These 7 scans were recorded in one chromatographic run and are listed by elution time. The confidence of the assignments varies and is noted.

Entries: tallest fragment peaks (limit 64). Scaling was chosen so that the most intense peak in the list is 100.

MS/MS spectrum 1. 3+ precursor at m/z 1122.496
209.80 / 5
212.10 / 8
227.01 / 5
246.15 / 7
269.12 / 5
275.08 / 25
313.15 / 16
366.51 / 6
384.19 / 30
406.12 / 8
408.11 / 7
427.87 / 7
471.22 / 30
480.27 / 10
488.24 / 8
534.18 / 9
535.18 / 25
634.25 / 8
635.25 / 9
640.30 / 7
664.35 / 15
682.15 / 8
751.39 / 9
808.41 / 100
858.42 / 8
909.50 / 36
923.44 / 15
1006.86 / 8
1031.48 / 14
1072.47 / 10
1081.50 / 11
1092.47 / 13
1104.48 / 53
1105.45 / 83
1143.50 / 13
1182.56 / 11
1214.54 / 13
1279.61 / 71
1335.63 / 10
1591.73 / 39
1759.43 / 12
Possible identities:
* SAQSSGSTHSAAAAGAEAAC[+57.0215]PNTPTGTN[+0.9840]GSPSPHAR picked at isotope +1, probability 0.90
Backbone bonds with an ion: 13 of 35 | Protein match: Uncharacterized protein (LMXM_29_0900, E9B0L9) | Species: Leishmania mexicana
Annotation:
209.80 / 5 unknown
212.10 / 8 internal-PN
227.01 / 5 unknown
246.15 / 7 y(2)+
269.12 / 5 b(3)-H2O+
275.08 / 25 unknown
313.15 / 16 internal-PNT
366.51 / 6 unknown
384.19 / 30 unknown
406.12 / 8 unknown
408.11 / 7 unknown
427.87 / 7 unknown
471.22 / 30 unknown
480.27 / 10 y(4)+
488.24 / 8 unknown
534.18 / 9 unknown
535.18 / 25 unknown
634.25 / 8 unknown
635.25 / 9 unknown
640.30 / 7 y(13)++
664.35 / 15 y(6)+
682.15 / 8 unknown
751.39 / 9 y(7)+
808.41 / 100 y(8)+
858.42 / 8 unknown
909.50 / 36 unknown
923.44 / 15 y(9)+
1006.86 / 8 unknown
1031.48 / 14 unknown
1072.47 / 10 b(12)+
1081.50 / 11 y(11)+
1092.47 / 13 unknown
1104.48 / 53 unknown
1105.45 / 83 unknown
1143.50 / 13 b(13)+
1182.56 / 11 y(12)+
1214.54 / 13 b(14)+
1279.61 / 71 y(13)+
1335.63 / 10 unknown
1591.73 / 39 y(16)+
1759.43 / 12 unknown

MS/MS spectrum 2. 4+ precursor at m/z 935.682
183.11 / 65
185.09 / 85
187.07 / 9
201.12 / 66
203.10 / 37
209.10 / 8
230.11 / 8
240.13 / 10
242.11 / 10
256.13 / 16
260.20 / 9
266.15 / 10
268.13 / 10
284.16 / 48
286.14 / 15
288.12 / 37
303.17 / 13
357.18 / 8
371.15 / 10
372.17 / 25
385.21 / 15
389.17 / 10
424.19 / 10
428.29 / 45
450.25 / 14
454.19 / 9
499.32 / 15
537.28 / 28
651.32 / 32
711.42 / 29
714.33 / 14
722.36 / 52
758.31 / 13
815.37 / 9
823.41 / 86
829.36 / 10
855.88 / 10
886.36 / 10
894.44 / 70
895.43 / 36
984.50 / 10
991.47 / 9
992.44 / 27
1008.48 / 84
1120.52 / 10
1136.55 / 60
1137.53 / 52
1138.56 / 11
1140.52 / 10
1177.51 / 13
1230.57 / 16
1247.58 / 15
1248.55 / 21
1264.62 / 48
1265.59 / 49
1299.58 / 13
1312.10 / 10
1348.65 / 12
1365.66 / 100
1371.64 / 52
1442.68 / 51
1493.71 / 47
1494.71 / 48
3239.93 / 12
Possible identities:
* VTTTADANGDGLYAHYSQQNHQTQQNATANSFQR picked at isotope +2, probability 0.55
* VTTTADAN[+0.9840]GDGLYAHYSQQNHQTQQNATANSFQR picked at isotope +1, probability 0.15
* VTTTADANGDGLYAHYSQQN[+0.9840]HQTQQNATANSFQR picked at isotope +1, probability 0.10
Annotation under the best match:
183.11 / 65 b(2)-H2O+
185.09 / 85 internal-TT-H2O
187.07 / 9 internal-AD
201.12 / 66 b(2)+
203.10 / 37 internal-TT
209.10 / 8 internal-AH
230.11 / 8 internal-QT
240.13 / 10 unknown
242.11 / 10 unknown
256.13 / 16 unknown
260.20 / 9 unknown
266.15 / 10 unknown
268.13 / 10 unknown
284.16 / 48 b(3)-H2O+
286.14 / 15 internal-DGL
288.12 / 37 internal-TAD
303.17 / 13 y(2)+
357.18 / 8 unknown
371.15 / 10 unknown
372.17 / 25 internal-YAH
385.21 / 15 b(4)-H2O+
389.17 / 10 internal-TTAD
424.19 / 10 unknown
428.29 / 45 unknown
450.25 / 14 y(3)+
454.19 / 9 unknown
499.32 / 15 unknown
537.28 / 28 y(4)+
651.32 / 32 y(5)+
711.42 / 29 unknown
714.33 / 14 unknown
722.36 / 52 y(6)+
758.31 / 13 unknown
815.37 / 9 unknown
823.41 / 86 y(7)+
829.36 / 10 unknown
855.88 / 10 unknown
886.36 / 10 unknown
894.44 / 70 y(8)+
895.43 / 36 unknown
984.50 / 10 unknown
991.47 / 9 y(9)-NH3+
992.44 / 27 unknown
1008.48 / 84 y(9)+
1120.52 / 10 unknown
1136.55 / 60 y(10)+
1137.53 / 52 unknown
1138.56 / 11 unknown
1140.52 / 10 unknown
1177.51 / 13 unknown
1230.57 / 16 unknown
1247.58 / 15 y(11)-NH3+
1248.55 / 21 unknown
1264.62 / 48 y(11)+
1265.59 / 49 unknown
1299.58 / 13 unknown
1312.10 / 10 unknown
1348.65 / 12 y(12)-NH3+
1365.66 / 100 y(12)+
1371.64 / 52 unknown
1442.68 / 51 unknown
1493.71 / 47 y(13)+
1494.71 / 48 y(13)+ iso1
3239.93 / 12 unknown

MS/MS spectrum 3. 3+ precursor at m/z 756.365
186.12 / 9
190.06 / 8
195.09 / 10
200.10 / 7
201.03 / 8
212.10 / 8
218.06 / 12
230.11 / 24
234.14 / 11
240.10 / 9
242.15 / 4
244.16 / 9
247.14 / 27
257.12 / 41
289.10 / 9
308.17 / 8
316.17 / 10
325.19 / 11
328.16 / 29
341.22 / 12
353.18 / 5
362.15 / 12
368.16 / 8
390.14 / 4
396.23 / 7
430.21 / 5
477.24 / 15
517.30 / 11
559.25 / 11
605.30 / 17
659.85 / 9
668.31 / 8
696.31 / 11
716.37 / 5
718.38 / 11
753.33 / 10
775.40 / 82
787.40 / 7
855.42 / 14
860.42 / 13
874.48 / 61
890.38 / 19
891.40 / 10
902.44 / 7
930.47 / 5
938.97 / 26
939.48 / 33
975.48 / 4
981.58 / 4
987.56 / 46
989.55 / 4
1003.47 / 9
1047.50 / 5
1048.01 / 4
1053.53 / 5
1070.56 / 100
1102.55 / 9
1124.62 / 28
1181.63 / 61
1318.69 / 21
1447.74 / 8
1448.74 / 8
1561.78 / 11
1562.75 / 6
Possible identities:
* TAGC[+57.0215]PAFNEHGHLVGLQSQSR picked at isotope +1, probability 0.98
Backbone bonds with an ion: 14 of 20 | Protein match: Uncharacterized protein (LMXM_36_1380, E9ASQ7) | Species: Leishmania mexicana
Annotation:
186.12 / 9 unknown
190.06 / 8 internal-GC[+57.0215]-CO
195.09 / 10 internal-HG
200.10 / 7 unknown
201.03 / 8 unknown
212.10 / 8 b(3)-H2O+
218.06 / 12 internal-GC[+57.0215]
230.11 / 24 b(3)+
234.14 / 11 unknown
240.10 / 9 unknown
242.15 / 4 internal-LQ
244.16 / 9 unknown
247.14 / 27 unknown
257.12 / 41 unknown
289.10 / 9 internal-AGC[+57.0215]
308.17 / 8 internal-GHL
316.17 / 10 internal-PAF
325.19 / 11 unknown
328.16 / 29 unknown
341.22 / 12 unknown
353.18 / 5 unknown
362.15 / 12 a(4)+
368.16 / 8 unknown
390.14 / 4 b(4)+
396.23 / 7 unknown
430.21 / 5 internal-PAFN
477.24 / 15 y(4)+
517.30 / 11 unknown
559.25 / 11 internal-PAFNE
605.30 / 17 y(5)+
659.85 / 9 y(12)++
668.31 / 8 unknown
696.31 / 11 internal-PAFNEH
716.37 / 5 unknown
718.38 / 11 y(6)+
753.33 / 10 unknown
775.40 / 82 y(7)+
787.40 / 7 unknown
855.42 / 14 unknown
860.42 / 13 unknown
874.48 / 61 y(8)+
890.38 / 19 unknown
891.40 / 10 unknown
902.44 / 7 unknown
930.47 / 5 unknown
938.97 / 26 y(17)++
939.48 / 33 y(17)++ iso1
975.48 / 4 unknown
981.58 / 4 unknown
987.56 / 46 y(9)+
989.55 / 4 unknown
1003.47 / 9 unknown
1047.50 / 5 y(19)++
1048.01 / 4 unknown
1053.53 / 5 unknown
1070.56 / 100 unknown
1102.55 / 9 unknown
1124.62 / 28 y(10)+
1181.63 / 61 y(11)+
1318.69 / 21 y(12)+
1447.74 / 8 y(13)+
1448.74 / 8 y(13)+ iso1
1561.78 / 11 y(14)+
1562.75 / 6 unknown

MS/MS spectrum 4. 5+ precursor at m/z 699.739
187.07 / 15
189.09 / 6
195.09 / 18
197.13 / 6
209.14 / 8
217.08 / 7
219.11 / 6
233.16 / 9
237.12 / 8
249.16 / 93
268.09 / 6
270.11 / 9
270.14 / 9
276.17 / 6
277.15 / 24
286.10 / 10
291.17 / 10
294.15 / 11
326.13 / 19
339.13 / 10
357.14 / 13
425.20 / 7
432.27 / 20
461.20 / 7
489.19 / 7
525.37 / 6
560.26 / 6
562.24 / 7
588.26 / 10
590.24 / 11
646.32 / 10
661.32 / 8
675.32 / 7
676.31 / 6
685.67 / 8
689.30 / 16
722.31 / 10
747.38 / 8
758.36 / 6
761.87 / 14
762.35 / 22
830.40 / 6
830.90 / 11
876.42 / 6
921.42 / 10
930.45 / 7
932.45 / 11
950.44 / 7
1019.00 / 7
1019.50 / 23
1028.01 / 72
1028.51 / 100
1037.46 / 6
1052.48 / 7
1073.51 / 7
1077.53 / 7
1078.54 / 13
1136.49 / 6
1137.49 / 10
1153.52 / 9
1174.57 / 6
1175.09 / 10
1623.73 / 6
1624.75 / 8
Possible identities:
* YLADTSVTYMGHVPVAQHNVSC[+57.0215]IHHGADTRR picked at isotope +2, probability 0.60
Annotation:
187.07 / 15 unknown
189.09 / 6 unknown
195.09 / 18 unknown
197.13 / 6 unknown
209.14 / 8 unknown
217.08 / 7 unknown
219.11 / 6 unknown
233.16 / 9 unknown
237.12 / 8 unknown
249.16 / 93 a(2)+
268.09 / 6 unknown
270.11 / 9 unknown
270.14 / 9 unknown
276.17 / 6 unknown
277.15 / 24 b(2)+
286.10 / 10 unknown
291.17 / 10 unknown
294.15 / 11 internal-GHV
326.13 / 19 internal-MGH
339.13 / 10 unknown
357.14 / 13 unknown
425.20 / 7 internal-MGHV
432.27 / 20 y(3)+
461.20 / 7 unknown
489.19 / 7 internal-YMGH
525.37 / 6 unknown
560.26 / 6 unknown
562.24 / 7 unknown
588.26 / 10 unknown
590.24 / 11 unknown
646.32 / 10 unknown
661.32 / 8 unknown
675.32 / 7 unknown
676.31 / 6 unknown
685.67 / 8 y(18)+++
689.30 / 16 unknown
722.31 / 10 unknown
747.38 / 8 unknown
758.36 / 6 unknown
761.87 / 14 y(13)++
762.35 / 22 unknown
830.40 / 6 y(14)++
830.90 / 11 y(14)++ iso1
876.42 / 6 unknown
921.42 / 10 y(16)-NH3++
930.45 / 7 unknown
932.45 / 11 y(8)-NH3+
950.44 / 7 unknown
1019.00 / 7 y(18)-H2O++
1019.50 / 23 y(18)-NH3++
1028.01 / 72 y(18)++
1028.51 / 100 y(18)++ iso1
1037.46 / 6 unknown
1052.48 / 7 unknown
1073.51 / 7 unknown
1077.53 / 7 y(19)++
1078.54 / 13 unknown
1136.49 / 6 unknown
1137.49 / 10 unknown
1153.52 / 9 unknown
1174.57 / 6 y(21)++
1175.09 / 10 unknown
1623.73 / 6 unknown
1624.75 / 8 unknown

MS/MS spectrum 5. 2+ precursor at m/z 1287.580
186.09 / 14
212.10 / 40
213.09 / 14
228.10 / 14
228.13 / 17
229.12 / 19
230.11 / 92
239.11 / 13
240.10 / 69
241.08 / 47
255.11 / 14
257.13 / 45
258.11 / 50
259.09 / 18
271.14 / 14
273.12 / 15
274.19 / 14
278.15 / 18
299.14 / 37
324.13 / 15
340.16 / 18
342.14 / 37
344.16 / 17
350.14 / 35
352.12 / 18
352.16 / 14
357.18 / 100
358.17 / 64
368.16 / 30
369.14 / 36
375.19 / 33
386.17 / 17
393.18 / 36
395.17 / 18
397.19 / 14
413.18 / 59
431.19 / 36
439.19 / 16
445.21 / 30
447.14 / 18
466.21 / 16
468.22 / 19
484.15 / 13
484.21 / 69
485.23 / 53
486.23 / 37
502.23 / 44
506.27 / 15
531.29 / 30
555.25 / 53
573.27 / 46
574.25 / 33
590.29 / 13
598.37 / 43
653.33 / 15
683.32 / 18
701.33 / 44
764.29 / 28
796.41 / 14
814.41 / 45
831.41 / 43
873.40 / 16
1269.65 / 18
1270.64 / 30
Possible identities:
* SGGASAAAQITSGSMNADYAASTQQEV picked at isotope +1, probability 0.85
Backbone bonds with an ion: 7 of 26 | Protein match: Paraflagellar rod protein 1D (LMXM_08_29_1760, E9ALP7) | Species: Leishmania mexicana
Annotation:
186.09 / 14 internal-GGA
212.10 / 40 internal-ASA-H2O
213.09 / 14 unknown
228.10 / 14 unknown
228.13 / 17 unknown
229.12 / 19 y(2)-H2O+
230.11 / 92 internal-ASA
239.11 / 13 unknown
240.10 / 69 unknown
241.08 / 47 unknown
255.11 / 14 b(4)-H2O+
257.13 / 45 unknown
258.11 / 50 unknown
259.09 / 18 unknown
271.14 / 14 internal-AAQ
273.12 / 15 b(4)+
274.19 / 14 unknown
278.15 / 18 unknown
299.14 / 37 unknown
324.13 / 15 unknown
340.16 / 18 unknown
342.14 / 37 b(5)-H2O+
344.16 / 17 unknown
350.14 / 35 internal-ADY
352.12 / 18 unknown
352.16 / 14 unknown
357.18 / 100 y(3)-H2O+
358.17 / 64 internal-TQQ
368.16 / 30 internal-QQE-H2O
369.14 / 36 unknown
375.19 / 33 y(3)+
386.17 / 17 internal-QQE
393.18 / 36 internal-YAAS
395.17 / 18 unknown
397.19 / 14 unknown
413.18 / 59 b(6)-H2O+
431.19 / 36 b(6)+
439.19 / 16 unknown
445.21 / 30 internal-STQQ
447.14 / 18 unknown
466.21 / 16 unknown
468.22 / 19 unknown
484.15 / 13 unknown
484.21 / 69 b(7)-H2O+
485.23 / 53 unknown
486.23 / 37 y(4)-NH3+
502.23 / 44 b(7)+
506.27 / 15 unknown
531.29 / 30 unknown
555.25 / 53 b(8)-H2O+
573.27 / 46 b(8)+
574.25 / 33 unknown
590.29 / 13 unknown
598.37 / 43 unknown
653.33 / 15 unknown
683.32 / 18 b(9)-H2O+
701.33 / 44 b(9)+
764.29 / 28 unknown
796.41 / 14 b(10)-H2O+
814.41 / 45 b(10)+
831.41 / 43 unknown
873.40 / 16 unknown
1269.65 / 18 unknown
1270.64 / 30 unknown

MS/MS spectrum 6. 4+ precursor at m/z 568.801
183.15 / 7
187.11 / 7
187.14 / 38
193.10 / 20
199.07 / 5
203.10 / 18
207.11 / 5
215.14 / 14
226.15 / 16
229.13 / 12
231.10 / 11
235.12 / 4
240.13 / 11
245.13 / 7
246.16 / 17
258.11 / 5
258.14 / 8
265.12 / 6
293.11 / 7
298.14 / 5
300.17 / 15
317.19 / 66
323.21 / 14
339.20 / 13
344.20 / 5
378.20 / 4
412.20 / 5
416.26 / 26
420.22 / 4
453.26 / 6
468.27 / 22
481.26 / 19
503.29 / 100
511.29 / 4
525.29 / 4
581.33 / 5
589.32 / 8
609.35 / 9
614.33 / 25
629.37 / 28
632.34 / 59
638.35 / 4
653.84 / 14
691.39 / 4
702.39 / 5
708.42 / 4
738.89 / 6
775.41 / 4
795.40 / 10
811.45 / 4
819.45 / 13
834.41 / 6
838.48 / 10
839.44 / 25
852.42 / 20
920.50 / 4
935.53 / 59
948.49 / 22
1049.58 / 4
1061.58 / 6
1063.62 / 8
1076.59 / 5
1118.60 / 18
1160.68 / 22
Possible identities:
* TEKPFVHPLQELGYESVAAR picked at isotope +1, probability 0.99
Backbone bonds with an ion: 13 of 19 | Protein match: Paraflagellar rod component (LMXM_09_1320, E9AMY4) | Species: Leishmania mexicana
Annotation:
183.15 / 7 unknown
187.11 / 7 internal-SV
187.14 / 38 unknown
193.10 / 20 unknown
199.07 / 5 unknown
203.10 / 18 a(2)+
207.11 / 5 unknown
215.14 / 14 unknown
226.15 / 16 internal-KP
229.13 / 12 y(2)-NH3+
231.10 / 11 b(2)+
235.12 / 4 internal-HP
240.13 / 11 internal-EK-H2O
245.13 / 7 internal-PF
246.16 / 17 y(2)+
258.11 / 5 internal-QE
258.14 / 8 internal-EK
265.12 / 6 internal-YE-CO
293.11 / 7 internal-YE
298.14 / 5 unknown
300.17 / 15 y(3)-NH3+
317.19 / 66 y(3)+
323.21 / 14 unknown
339.20 / 13 internal-PLQ
344.20 / 5 internal-PFV
378.20 / 4 unknown
412.20 / 5 unknown
416.26 / 26 y(4)+
420.22 / 4 b(7)++
453.26 / 6 unknown
468.27 / 22 unknown
481.26 / 19 internal-PFVH
503.29 / 100 y(5)+
511.29 / 4 unknown
525.29 / 4 b(9)++
581.33 / 5 internal-PLQEL
589.32 / 8 b(10)++
609.35 / 9 unknown
614.33 / 25 y(6)-H2O+
629.37 / 28 unknown
632.34 / 59 y(6)+
638.35 / 4 internal-PLQELG
653.84 / 14 b(11)++
691.39 / 4 internal-PFVHPL
702.39 / 5 b(6)+
708.42 / 4 unknown
738.89 / 6 b(13)++
775.41 / 4 unknown
795.40 / 10 y(7)+
811.45 / 4 a(7)+
819.45 / 13 unknown
834.41 / 6 y(8)-H2O+
838.48 / 10 unknown
839.44 / 25 b(7)+
852.42 / 20 y(8)+
920.50 / 4 unknown
935.53 / 59 unknown
948.49 / 22 unknown
1049.58 / 4 b(9)+
1061.58 / 6 unknown
1063.62 / 8 unknown
1076.59 / 5 unknown
1118.60 / 18 unknown
1160.68 / 22 unknown

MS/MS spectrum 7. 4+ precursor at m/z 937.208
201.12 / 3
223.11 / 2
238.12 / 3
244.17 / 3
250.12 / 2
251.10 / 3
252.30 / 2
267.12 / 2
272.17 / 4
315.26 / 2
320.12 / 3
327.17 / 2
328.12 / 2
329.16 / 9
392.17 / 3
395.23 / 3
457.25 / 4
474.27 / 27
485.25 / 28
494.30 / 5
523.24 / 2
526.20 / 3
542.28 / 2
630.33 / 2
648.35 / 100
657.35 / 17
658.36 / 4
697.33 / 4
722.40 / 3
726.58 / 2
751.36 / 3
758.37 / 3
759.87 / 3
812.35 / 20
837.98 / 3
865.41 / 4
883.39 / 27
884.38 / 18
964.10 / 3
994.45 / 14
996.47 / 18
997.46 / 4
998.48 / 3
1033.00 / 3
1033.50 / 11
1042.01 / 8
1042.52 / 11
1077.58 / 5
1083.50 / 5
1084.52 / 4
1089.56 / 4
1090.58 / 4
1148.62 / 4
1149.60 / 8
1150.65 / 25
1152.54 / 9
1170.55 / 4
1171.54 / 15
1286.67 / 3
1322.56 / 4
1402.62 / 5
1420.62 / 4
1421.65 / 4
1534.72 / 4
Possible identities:
* RGDGVPDDALSSYSLQPAAPLDRPRDEEFDAVER picked at isotope +2, probability 0.90
Backbone bonds with an ion: 14 of 33 | Protein match: Uncharacterized protein (LMXM_36_4260, E9ATL0) | Species: Leishmania mexicana
Annotation:
201.12 / 3 internal-LS
223.11 / 2 internal-SY-CO
238.12 / 3 unknown
244.17 / 3 unknown
250.12 / 2 unknown
251.10 / 3 internal-SY
252.30 / 2 unknown
267.12 / 2 unknown
272.17 / 4 unknown
315.26 / 2 unknown
320.12 / 3 unknown
327.17 / 2 unknown
328.12 / 2 internal-PDD
329.16 / 9 b(3)+
392.17 / 3 unknown
395.23 / 3 unknown
457.25 / 4 y(4)-NH3+
474.27 / 27 y(4)+
485.25 / 28 b(5)+
494.30 / 5 unknown
523.24 / 2 unknown
526.20 / 3 unknown
542.28 / 2 unknown
630.33 / 2 unknown
648.35 / 100 unknown
657.35 / 17 unknown
658.36 / 4 unknown
697.33 / 4 b(7)+
722.40 / 3 unknown
726.58 / 2 unknown
751.36 / 3 y(12)-NH3++
758.37 / 3 b(15)-H2O++
759.87 / 3 y(12)++
812.35 / 20 b(8)+
837.98 / 3 unknown
865.41 / 4 y(7)+
883.39 / 27 b(9)+
884.38 / 18 unknown
964.10 / 3 unknown
994.45 / 14 y(8)+
996.47 / 18 b(10)+
997.46 / 4 unknown
998.48 / 3 unknown
1033.00 / 3 y(18)-H2O++
1033.50 / 11 y(18)-NH3++
1042.01 / 8 y(18)++
1042.52 / 11 y(18)++ iso1
1077.58 / 5 unknown
1083.50 / 5 b(11)+
1084.52 / 4 unknown
1089.56 / 4 unknown
1090.58 / 4 unknown
1148.62 / 4 unknown
1149.60 / 8 unknown
1150.65 / 25 unknown
1152.54 / 9 b(12)-H2O+
1170.55 / 4 b(12)+
1171.54 / 15 b(12)+ iso1
1286.67 / 3 unknown
1322.56 / 4 unknown
1402.62 / 5 b(14)-H2O+
1420.62 / 4 b(14)+
1421.65 / 4 unknown
1534.72 / 4 unknown

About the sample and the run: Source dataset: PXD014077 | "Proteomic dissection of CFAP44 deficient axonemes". Source species: Leishmania mexicana MHOM/GT/2001/U1103. Experimental condition: strain: MHOM/GT/2001/U1103 Cas9 T7; material: flagellar skeletons (axonemes) of promastigotes; genotype: parental (Cas9 T7); extract: detergent- and salt-insoluble flagellar skeleton fraction. Proteolysis: trypsin. Which instrument and fragmentation? Q Exactive and HCD.